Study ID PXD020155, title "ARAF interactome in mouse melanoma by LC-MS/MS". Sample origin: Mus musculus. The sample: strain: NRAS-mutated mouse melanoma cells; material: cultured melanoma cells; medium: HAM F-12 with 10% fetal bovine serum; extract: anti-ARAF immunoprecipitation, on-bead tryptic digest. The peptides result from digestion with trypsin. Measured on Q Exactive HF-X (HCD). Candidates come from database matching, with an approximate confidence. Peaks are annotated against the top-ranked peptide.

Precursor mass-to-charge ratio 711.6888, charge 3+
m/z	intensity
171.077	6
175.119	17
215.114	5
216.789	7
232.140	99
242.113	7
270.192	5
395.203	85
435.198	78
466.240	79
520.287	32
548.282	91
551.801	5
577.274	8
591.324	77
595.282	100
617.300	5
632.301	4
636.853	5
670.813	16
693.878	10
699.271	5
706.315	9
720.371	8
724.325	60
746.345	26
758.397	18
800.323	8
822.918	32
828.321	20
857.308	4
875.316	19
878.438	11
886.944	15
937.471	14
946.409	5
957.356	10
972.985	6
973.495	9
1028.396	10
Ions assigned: 175.119 [y(1) +R], 232.140 [y(2) +G], 551.801 [y(11)++], 636.853 [y(13)++ +GL], 693.878 [y(14)++ +N], 758.397 [y(15)++ +E], 822.918 [y(16)++ +E], 886.944 [y(17)++ +Q], 937.471 [y(18)++ +T], 972.985 [y(19)++ +A], 215.114 [y(2)-NH3], 878.438 [y(17)-NH3++], 171.077 [b(2)-H2O], 242.113 [b(3)-H2O], 973.495 [y(19)++ isotope]
Interpretation: STATQEENGLLVGGTRSEAGR
Confidence: very high, 99%
Other contenders: none
PTMs: none | Monoisotopic mass: 2132.0458 Da | Intensity explained: 25% | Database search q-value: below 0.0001 | Precursor neutral mass: 2132.045 Da